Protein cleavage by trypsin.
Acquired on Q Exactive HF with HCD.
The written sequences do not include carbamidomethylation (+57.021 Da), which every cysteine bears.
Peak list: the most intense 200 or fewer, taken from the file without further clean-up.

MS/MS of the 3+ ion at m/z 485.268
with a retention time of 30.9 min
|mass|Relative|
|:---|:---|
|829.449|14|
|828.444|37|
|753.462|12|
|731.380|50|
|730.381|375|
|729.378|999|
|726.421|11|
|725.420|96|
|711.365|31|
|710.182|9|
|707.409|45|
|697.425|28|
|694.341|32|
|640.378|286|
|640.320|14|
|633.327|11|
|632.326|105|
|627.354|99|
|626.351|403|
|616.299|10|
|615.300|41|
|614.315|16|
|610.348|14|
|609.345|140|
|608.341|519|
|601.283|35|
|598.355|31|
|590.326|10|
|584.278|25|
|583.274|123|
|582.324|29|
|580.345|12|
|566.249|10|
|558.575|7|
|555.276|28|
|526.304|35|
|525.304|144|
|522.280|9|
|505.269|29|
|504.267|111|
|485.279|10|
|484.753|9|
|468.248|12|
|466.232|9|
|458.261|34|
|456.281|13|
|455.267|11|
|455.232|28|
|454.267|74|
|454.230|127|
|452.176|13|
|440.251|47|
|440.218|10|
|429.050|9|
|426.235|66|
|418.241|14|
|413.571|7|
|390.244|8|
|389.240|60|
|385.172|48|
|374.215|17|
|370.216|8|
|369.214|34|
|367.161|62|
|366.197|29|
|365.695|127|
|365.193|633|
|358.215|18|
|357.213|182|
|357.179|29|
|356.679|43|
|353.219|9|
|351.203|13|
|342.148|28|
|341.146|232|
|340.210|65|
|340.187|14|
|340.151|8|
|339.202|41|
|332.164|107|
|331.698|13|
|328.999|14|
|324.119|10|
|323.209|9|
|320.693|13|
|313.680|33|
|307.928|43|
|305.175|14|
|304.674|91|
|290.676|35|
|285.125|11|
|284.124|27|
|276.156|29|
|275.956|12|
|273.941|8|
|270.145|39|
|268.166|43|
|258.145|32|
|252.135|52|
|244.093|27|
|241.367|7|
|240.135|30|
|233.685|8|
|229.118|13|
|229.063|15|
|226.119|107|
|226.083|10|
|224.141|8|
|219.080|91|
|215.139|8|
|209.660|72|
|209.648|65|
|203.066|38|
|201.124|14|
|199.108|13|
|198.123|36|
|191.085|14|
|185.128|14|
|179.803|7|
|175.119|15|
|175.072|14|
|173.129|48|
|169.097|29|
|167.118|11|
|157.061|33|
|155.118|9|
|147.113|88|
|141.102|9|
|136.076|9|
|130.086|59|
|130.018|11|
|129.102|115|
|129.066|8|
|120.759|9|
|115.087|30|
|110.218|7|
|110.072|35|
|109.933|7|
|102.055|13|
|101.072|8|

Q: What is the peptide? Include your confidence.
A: KLDPATVPQDIEK [very strong]

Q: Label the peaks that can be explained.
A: 101.072 [immonium Q], 102.055 [immonium E], 129.102 [y1-18], 130.086 [y1-17], 141.102 [internal PA-28], 147.113 [y1], 169.097 [internal PA], 173.129 [internal TV-28], 198.123 [internal PQ-28], 201.124 [internal TV], 226.119 [internal PQ], 229.118 [internal LD], 244.093 [internal QD], 252.135 [internal PAT-18], 258.145 [y2-18], 270.145 [internal PAT], 276.156 [y2], 284.124 [internal DPA], 285.125 [internal DPA 13C], 304.674 [b6-18^2], 305.175 [b6-18^2 13C], 313.680 [b6^2], 339.202 [b3-18], 340.187 [b3-17], 341.146 [internal PQD], 342.148 [internal PQD 13C], 356.679 [y6-17^2], 357.179 [internal QDI], 357.213 [b3], 358.215 [b3 13C], 365.193 [y6^2], 365.695 [y6^2 13C], 366.197 [y6^2 13C2], 369.214 [internal PATV], 370.216 [internal PATV 13C], 385.172 [internal DPAT], 389.240 [y3], 390.244 [y3 13C], 426.235 [internal TVPQ], 440.218 [internal VPQD], 454.230 [internal PQDI], 454.267 [b4], 455.232 [internal PQDI 13C], 455.267 [b4 13C], 504.267 [y4], 505.269 [y4 13C], 525.304 [b5], 526.304 [b5 13C], 583.274 [internal PQDIE], 584.278 [internal PQDIE 13C], 598.355 [a6], 608.341 [b6-18], 609.345 [b6-18 13C], 610.348 [b6-18 13C2], 614.315 [y5-18], 615.300 [y5-17], 616.299 [y5-17 13C], 626.351 [b6], 627.354 [b6 13C], 632.326 [y5], 633.327 [y5 13C], 697.425 [a7], 707.409 [b7-18], 711.365 [y6-18], 725.420 [b7], 726.421 [b7 13C], 729.378 [y6], 730.381 [y6 13C], 731.380 [y6 13C2], 828.444 [y7], 829.449 [y7 13C]